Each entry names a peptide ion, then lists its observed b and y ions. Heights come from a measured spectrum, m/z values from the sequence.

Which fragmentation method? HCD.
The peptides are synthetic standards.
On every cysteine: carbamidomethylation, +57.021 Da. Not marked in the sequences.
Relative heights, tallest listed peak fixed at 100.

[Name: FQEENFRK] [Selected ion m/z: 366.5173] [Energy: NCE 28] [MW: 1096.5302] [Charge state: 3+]
n,Mass,rel_int,label
1,147.113,94,y1+
2,276.134,42,b2+
3,282.666,41,y4++
4,303.214,36,y2+
5,347.188,25,y5++
6,411.709,100,y6++
7,450.282,83,y3+
8,475.738,65,y7++
9,564.325,79,y4+
10,693.368,85,y5+
11,822.410,32,y6+

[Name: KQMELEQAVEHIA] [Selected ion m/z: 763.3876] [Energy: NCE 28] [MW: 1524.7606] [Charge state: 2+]
n,Mass,rel_int,label
1,203.139,4,y2+
2,257.161,6,b2+
3,340.198,24,y3+
4,380.189,4,b6++
5,388.201,6,b3+
6,444.218,2,b7++
7,469.241,12,y4+
8,479.737,5,b8++
9,517.244,5,b4+
10,529.271,2,b9++
11,568.309,8,y5+
12,593.792,3,b10++
13,630.328,5,b5+
14,639.346,9,y6+
15,662.322,100,b11++
16,699.340,4,y12++
17,718.864,41,b12++
18,759.371,8,b6+
19,767.405,6,y7+
20,887.429,4,b7+
21,896.447,9,y8+
22,958.466,10,b8+
23,1009.531,7,y9+
24,1057.535,14,b9+
25,1138.574,7,y10+
26,1186.577,34,b10+
27,1269.614,15,y11+
28,1323.636,4,b11+
29,1397.673,4,y12+

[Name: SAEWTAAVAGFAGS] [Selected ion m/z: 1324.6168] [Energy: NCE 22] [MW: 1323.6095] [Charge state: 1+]
n,Mass,rel_int,label
1,474.198,4,b4+
2,509.235,9,y6+
3,575.246,5,b5+
4,608.304,28,y7+
5,646.283,13,b6+
6,679.341,19,y8+
7,717.320,49,b7+
8,750.378,13,y9+
9,816.389,100,b8+
10,851.426,10,y10+
11,887.426,72,b9+
12,944.447,50,b10+
13,1037.505,8,y11+
14,1091.516,88,b11+
15,1162.553,74,b12+
16,1219.574,24,b13+

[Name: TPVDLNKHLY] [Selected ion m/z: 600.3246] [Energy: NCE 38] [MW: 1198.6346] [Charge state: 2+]
n,Mass,rel_int,label
1,182.081,100,y1+
2,199.108,50,b2+
3,295.165,17,y2+
4,298.176,13,b3+
5,413.203,16,b4+
6,432.224,54,y3+
7,451.740,4,y7++
8,453.246,4,b8++
9,501.274,8,y8++
10,509.788,3,b9++
11,526.287,3,b5+
12,549.801,15,y9++
13,560.319,13,y4+
14,640.330,4,b6+
15,674.362,11,y5+
16,768.425,5,b7+
17,787.446,16,y6+
18,902.473,32,y7+
19,1001.541,19,y8+

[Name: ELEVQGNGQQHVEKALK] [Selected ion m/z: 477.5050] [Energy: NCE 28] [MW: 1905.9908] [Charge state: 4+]
n,Mass,rel_int,label
1,147.113,14,y1+
2,243.134,12,b2+
3,260.197,8,y2+
4,331.234,8,y3+
5,344.224,1,y6++
6,372.177,21,b3+
7,379.884,3,y10+++
8,412.753,7,y7++
9,417.898,4,y11+++
10,436.905,5,y12+++
11,459.329,5,y4+
12,471.245,10,b4+
13,476.782,8,y8++
14,479.592,8,y13+++
15,512.615,6,y14+++
16,540.812,5,y9++
17,569.322,63,y10++
18,588.372,8,y5+
19,626.344,21,y11++
20,654.855,100,y12++
21,687.440,8,y6+
22,718.884,10,y13++
23,824.499,8,y7+
24,952.557,4,y8+